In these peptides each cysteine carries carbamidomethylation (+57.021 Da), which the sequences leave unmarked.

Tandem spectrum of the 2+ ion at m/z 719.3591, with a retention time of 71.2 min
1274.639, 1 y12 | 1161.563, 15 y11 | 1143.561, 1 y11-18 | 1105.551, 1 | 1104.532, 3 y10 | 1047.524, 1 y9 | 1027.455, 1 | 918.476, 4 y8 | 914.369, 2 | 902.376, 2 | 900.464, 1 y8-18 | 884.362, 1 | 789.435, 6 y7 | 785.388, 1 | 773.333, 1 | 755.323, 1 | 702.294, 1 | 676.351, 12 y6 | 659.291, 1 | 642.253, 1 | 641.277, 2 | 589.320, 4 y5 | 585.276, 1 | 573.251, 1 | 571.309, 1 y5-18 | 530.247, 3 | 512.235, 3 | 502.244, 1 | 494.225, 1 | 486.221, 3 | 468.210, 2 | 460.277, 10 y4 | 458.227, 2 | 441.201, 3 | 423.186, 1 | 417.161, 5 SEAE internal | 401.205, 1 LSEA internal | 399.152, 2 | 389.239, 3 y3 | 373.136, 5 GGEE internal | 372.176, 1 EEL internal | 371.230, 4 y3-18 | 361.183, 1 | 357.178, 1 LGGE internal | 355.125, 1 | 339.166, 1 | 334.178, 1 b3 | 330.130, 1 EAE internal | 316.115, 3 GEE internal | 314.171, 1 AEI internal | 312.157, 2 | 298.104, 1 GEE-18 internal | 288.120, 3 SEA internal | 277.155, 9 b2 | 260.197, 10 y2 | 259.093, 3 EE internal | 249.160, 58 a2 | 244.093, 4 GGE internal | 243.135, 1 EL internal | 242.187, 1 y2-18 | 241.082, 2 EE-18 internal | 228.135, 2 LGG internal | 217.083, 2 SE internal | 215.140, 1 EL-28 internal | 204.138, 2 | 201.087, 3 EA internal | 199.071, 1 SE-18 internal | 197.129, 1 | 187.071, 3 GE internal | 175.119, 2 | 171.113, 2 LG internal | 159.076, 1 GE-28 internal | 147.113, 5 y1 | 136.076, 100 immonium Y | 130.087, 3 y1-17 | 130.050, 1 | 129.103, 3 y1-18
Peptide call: YLGGEELSEAEIK
Confidence: near certain
Modified residues: none
Calculated monoisotopic mass: 1436.7035 Da
Mass error: +0.1 ppm
Explained intensity: 86%
Bond coverage: 12 of 12
Protein match: Elongation factor G (fusA, B4EYV7)
Position in protein: 237-249
Taxon: Proteus mirabilis

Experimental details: The study's record names Candida albicans and Proteus mirabilis HI4320. Recorded for this sample: strain: HI4320; medium: KBM cell culture medium; treatment: none (unconditioned medium); time: 5 h. Proteolysis was carried out with trypsin. The instrument used was Q Exactive HF.